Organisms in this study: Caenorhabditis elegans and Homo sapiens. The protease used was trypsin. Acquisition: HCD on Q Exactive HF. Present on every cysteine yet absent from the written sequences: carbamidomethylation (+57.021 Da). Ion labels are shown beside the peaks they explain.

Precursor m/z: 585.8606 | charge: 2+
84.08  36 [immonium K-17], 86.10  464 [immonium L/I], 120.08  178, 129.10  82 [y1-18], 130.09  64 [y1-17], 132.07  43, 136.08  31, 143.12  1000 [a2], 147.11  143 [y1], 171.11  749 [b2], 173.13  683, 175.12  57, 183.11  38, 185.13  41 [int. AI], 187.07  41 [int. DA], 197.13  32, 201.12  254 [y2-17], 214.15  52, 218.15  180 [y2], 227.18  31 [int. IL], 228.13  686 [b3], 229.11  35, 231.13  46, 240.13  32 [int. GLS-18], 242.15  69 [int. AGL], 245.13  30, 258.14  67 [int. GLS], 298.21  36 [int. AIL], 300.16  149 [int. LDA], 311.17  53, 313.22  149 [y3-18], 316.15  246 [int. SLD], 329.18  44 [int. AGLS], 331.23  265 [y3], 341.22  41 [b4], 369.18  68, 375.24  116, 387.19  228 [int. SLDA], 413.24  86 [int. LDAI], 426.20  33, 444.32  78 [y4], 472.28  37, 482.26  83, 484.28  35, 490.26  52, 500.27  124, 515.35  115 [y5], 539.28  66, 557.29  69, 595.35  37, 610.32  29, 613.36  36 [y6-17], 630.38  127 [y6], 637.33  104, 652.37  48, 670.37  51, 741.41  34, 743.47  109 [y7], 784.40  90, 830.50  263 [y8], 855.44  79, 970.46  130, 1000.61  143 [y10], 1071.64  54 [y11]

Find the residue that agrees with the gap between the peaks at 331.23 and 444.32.
A residue mass of 113.08, that of leucine or isoleucine (L/I), matches the observed gap of 113.09.

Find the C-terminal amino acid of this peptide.
K = lysine.

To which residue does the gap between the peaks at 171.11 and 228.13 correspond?
The residue matching the gap of 57.02 is glycine (G), residue mass 57.02.

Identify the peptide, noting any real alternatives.
VAGLSLDAILAK
Certainty: confident, 99%
Lower-ranked matches: none close

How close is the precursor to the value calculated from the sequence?
Theoretical m/z = 585.8583, thus error = +4.0 ppm.

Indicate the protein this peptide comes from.
Large ribosomal subunit protein eL24 (rpl-24, O01868, Caenorhabditis elegans), residues 85 to 96.

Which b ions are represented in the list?
b2, b3 and b4.

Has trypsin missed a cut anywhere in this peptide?
Zero.